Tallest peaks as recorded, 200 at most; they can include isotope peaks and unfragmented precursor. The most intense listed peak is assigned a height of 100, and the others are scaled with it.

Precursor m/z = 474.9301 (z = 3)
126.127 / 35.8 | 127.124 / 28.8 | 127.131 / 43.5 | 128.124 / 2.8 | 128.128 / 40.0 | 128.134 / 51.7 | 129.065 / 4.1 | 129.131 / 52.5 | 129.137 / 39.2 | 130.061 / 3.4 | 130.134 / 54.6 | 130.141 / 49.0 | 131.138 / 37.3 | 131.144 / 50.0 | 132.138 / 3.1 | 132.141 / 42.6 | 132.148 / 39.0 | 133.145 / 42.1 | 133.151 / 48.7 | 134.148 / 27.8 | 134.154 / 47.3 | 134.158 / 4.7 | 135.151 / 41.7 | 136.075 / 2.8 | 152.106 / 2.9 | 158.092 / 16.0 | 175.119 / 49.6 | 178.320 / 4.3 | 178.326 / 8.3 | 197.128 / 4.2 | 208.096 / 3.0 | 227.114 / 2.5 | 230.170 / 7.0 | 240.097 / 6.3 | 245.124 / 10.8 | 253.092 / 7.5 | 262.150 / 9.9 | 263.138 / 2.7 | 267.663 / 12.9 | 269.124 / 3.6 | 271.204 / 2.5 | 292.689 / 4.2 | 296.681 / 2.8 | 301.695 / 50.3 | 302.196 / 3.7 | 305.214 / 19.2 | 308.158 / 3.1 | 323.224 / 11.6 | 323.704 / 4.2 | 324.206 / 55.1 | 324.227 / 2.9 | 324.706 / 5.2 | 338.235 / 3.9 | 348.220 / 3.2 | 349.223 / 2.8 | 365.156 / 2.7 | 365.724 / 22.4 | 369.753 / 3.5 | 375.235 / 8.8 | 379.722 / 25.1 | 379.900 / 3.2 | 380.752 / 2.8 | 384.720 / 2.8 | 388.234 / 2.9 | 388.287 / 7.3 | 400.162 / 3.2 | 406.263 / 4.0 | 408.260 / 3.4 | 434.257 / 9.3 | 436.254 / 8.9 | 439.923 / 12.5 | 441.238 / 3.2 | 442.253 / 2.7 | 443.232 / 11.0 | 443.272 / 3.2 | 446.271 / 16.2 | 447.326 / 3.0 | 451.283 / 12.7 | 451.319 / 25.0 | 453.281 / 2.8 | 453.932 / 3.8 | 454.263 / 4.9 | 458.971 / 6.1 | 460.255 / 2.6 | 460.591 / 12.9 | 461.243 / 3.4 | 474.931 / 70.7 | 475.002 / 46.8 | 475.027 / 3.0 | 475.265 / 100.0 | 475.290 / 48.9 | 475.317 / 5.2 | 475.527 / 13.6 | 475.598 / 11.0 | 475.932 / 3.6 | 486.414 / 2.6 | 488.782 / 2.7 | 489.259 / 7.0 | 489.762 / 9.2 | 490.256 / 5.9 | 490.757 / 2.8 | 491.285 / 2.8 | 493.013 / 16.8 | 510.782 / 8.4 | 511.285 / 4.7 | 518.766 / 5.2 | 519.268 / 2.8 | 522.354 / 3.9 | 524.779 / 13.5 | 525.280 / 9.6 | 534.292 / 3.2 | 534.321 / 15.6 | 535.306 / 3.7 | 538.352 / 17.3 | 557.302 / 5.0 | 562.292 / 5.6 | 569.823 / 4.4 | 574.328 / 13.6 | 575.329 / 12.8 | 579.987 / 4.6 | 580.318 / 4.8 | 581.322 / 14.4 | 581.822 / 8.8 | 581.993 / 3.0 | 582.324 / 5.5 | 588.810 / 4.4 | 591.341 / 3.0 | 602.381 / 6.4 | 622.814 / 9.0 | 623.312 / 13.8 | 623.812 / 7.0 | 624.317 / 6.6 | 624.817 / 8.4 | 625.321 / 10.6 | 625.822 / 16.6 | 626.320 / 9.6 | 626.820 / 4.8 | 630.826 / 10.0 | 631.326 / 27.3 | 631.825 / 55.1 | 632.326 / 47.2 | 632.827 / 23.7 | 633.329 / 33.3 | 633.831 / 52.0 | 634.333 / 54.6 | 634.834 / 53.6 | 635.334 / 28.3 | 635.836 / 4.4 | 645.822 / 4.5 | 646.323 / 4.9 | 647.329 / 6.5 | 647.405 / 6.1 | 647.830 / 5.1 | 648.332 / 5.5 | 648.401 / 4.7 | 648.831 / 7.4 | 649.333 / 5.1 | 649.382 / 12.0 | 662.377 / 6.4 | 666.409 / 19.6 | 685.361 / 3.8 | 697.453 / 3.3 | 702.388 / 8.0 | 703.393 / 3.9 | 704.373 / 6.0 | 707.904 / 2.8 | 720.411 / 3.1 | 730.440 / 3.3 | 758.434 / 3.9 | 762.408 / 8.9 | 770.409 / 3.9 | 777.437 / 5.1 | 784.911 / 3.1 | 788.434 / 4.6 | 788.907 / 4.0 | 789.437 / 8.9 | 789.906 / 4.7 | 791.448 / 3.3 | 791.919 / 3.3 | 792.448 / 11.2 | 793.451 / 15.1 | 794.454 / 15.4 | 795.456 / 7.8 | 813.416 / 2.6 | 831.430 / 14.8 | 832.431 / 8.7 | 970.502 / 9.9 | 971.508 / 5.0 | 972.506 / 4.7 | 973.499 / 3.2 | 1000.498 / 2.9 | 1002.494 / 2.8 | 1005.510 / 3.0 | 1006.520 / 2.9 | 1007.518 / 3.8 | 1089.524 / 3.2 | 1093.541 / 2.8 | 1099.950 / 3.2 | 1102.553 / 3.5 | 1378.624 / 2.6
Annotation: 126.127 is reporter ion; 127.124 is reporter ion; 127.131 is reporter ion; 128.124 is reporter ion; 128.128 is reporter ion; 128.134 is reporter ion; 129.131 is reporter ion; 129.137 is reporter ion; 130.134 is reporter ion; 130.141 is reporter ion; 131.138 is reporter ion; 131.144 is reporter ion; 132.138 is reporter ion; 132.141 is reporter ion; 132.148 is reporter ion; 133.145 is reporter ion; 133.151 is reporter ion; 134.148 is reporter ion; 134.154 is reporter ion; 134.158 is reporter ion; 135.151 is reporter ion; 158.092 is y1-NH3; 175.119 is y1; 245.124 is y2-NH3; 262.150 is y2; 296.681 is b2 2+; 305.214 is whole tag; 375.235 is y3; 408.260 is a1; 436.254 is b1; 446.271 is y4; 474.931 is parent 3+; 475.265 is parent 3+ M+1; 489.259 is b5 2+; 524.779 is b6 2+; 525.280 is b6 2+ M+1; 557.302 is y5-NH3; 574.328 is y5; 581.322 is b7 2+; 581.822 is b7 2+ M+1; 582.324 is b7 2+ M+2; 685.361 is y6-NH3; 702.388 is y6; 703.393 is y6 M+1; 704.373 is b3-NH3; 813.416 is y7-H2O; 831.430 is y7; 832.431 is y7 M+1; 970.502 is y8-NH3; 971.508 is y8-NH3 M+1; 972.506 is y8-NH3 M+2
Best candidate: [TMTpro]-MREQQALSR (prob. 0.99)
Error: -3.4 ppm
Share of listed intensity explained: 47%
Bonds covered: 8 of 8
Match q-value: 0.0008
Source protein: Procollagen galactosyltransferase 1 (COLGALT1, Q8NBJ5)
Measured neutral mass: 1421.768 Da
Residues the ladder does not order: none

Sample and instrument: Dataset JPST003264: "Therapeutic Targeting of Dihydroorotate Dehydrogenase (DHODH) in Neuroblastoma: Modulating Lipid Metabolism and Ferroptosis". This sample is of Homo sapiens origin. Sample details: strain: SK-N-BE(2)C; material: cells; medium: DMEM with 10% fetal bovine serum; mixed conditions: Regorafenib vs DMSO vehicle, DHODH shRNA knockdown vs LacZ control; fraction: fraction 7. Protein digestion was performed with trypsin. Acquired on Orbitrap Fusion Lumos with HCD.